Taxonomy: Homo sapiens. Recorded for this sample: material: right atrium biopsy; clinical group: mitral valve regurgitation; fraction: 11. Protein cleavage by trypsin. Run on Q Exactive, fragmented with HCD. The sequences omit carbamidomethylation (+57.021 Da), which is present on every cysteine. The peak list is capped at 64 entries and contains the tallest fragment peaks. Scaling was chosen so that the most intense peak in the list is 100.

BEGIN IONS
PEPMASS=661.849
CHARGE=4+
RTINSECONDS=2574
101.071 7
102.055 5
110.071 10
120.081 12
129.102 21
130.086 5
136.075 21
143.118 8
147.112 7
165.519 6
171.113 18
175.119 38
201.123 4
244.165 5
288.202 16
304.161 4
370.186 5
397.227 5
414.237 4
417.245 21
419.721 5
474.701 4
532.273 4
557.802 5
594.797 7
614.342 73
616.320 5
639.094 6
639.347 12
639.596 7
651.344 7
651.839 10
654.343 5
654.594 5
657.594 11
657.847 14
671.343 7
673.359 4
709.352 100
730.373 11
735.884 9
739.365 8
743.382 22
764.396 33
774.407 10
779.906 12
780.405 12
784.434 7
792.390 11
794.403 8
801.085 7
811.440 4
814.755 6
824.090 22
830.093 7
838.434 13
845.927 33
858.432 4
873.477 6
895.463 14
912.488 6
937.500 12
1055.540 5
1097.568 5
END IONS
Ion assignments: y1 175.119; y2 304.161; y3 417.245; y4 532.273; y9^2+ 557.802; y10^2+ 614.342; y13^2+ 735.884; y14^2+ 764.396; y15^2+ 845.927; y16^2+ 895.463; y21^3+ 801.085; b11^2+ 616.320; b12^2+ 651.839; b13^2+ 709.352; b15^2+ 794.403; b16^2+ 858.432; b20^3+ 743.382; b22^3+ 824.090; y5-NH3 671.343; y6-NH3 784.434; y7-NH3 912.488; y9-NH3 1097.568; b6-NH3 739.365; b6-NH3^2+ 370.186; b7-NH3 838.434; b7-NH3^2+ 419.721; b8-NH3 937.500; prec-NH3^4+ 657.594; int IG-CO 143.118; int IG 171.113; imm(Q) 101.071; imm(E) 102.055; imm(Y) 136.075; prec-NH3^4+ iso1 657.847
Peptide call: SRVRPCVVYGGADIGQQIRDLER
Confidence in the match: 99%
Other possibilities: none close
Monoisotopic mass: 2643.3664 Da
Explained intensity: 71%
Order taken from the database: S1-R2, V3-V7, Q17-R19